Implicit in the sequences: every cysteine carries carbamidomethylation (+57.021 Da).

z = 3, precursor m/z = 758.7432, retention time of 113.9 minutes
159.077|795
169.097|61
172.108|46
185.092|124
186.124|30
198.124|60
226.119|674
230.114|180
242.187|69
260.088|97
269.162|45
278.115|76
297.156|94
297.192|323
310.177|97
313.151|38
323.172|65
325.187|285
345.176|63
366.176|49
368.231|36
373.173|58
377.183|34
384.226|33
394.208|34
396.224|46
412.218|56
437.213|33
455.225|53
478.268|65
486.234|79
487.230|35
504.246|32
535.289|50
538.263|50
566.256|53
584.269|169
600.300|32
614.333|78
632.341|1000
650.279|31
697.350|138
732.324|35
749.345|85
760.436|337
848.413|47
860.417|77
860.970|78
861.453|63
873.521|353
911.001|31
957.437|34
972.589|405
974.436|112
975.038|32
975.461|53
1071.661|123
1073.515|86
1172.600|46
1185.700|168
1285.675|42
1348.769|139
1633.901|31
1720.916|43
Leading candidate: SAAPGAVSGDIYNVVLKPGPAYK (confidence 0.99)
Molecular formula: C104H164N26O31 | Backbone bonds with an ion: 15 of 22 | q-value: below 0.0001 | Species: Leishmania tarentolae | Measured neutral mass: 2273.208 Da | Residues whose order the peaks leave open: S1-A2, P4-A6, G9-I11, P20-A21, Y22-K23
Fragment assignments:
159.077: b2
169.097: int(AP)
226.119: int(APG)
230.114: b3
242.187: int(LK)
260.088: int(SGD)
278.115: int(YN)
297.156: int(AAPG)
310.177: y2
323.172: int(PGPA)
325.187: int(PGAV)
366.176: b5-18
373.173: int(SGDI)
377.183: int(YNV)
412.218: int(PGAVS)
437.213: b6-18
455.225: b6
478.268: y4
486.234: int(PGPAY)
535.289: y5
632.341: y6
760.436: y7
860.970: y16(2+)
873.521: y8
972.589: y9
1071.661: y10
1185.700: y11
1348.769: y12
1633.901: y15
1720.916: y16

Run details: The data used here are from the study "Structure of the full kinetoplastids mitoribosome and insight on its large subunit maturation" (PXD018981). Species listed for the study: Leishmania tarentolae and Trypanosoma cruzi cruzi. Digestion enzyme: trypsin. Data were collected on Q Exactive.